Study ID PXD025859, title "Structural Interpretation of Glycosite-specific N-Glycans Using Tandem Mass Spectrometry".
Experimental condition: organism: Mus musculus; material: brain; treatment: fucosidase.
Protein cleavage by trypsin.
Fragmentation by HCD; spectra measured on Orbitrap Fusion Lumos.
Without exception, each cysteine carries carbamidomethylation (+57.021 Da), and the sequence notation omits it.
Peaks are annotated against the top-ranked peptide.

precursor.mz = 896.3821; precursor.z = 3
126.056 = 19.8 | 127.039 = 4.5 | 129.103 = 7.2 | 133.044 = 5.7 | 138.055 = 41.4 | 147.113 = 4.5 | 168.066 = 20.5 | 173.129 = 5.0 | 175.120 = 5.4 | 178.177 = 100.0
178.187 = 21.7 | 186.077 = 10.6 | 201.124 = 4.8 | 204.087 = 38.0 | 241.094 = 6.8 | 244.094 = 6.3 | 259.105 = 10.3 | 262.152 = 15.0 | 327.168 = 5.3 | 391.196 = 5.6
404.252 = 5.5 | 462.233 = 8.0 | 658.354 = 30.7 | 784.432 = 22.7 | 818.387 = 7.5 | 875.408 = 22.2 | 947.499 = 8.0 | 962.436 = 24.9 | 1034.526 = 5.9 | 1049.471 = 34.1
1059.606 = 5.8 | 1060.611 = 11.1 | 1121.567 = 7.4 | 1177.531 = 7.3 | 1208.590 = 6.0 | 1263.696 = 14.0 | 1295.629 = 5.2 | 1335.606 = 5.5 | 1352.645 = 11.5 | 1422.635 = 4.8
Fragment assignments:
175.120	y1 +R
262.152	y2 +S
391.196	y3 +E
462.233	y4 +A
658.354	y6 +PV
818.387	y7 +C
875.408	y8 +G
962.436	y9 +S
1049.471	y10 +S
1177.531	y11 +Q
1335.606	y13 +GT
1422.635	y14 +S
259.105	b3 +GNS
241.094	b3-H2O
133.044	imm. C(cam)
Plausible peptides:
  GNSLDSDECSLSSGTQSSGCPVAESR (confidence 0.99)
Chemical formula: C102H167N33O48S2 | Precursor error: +6.0 ppm | Intensity explained: 33% | From protein: Rho guanine nucleotide exchange factor TIAM2 (Tiam2, Q6ZPF3) | Organism: Mus musculus | Neutral mass: 2686.124 Da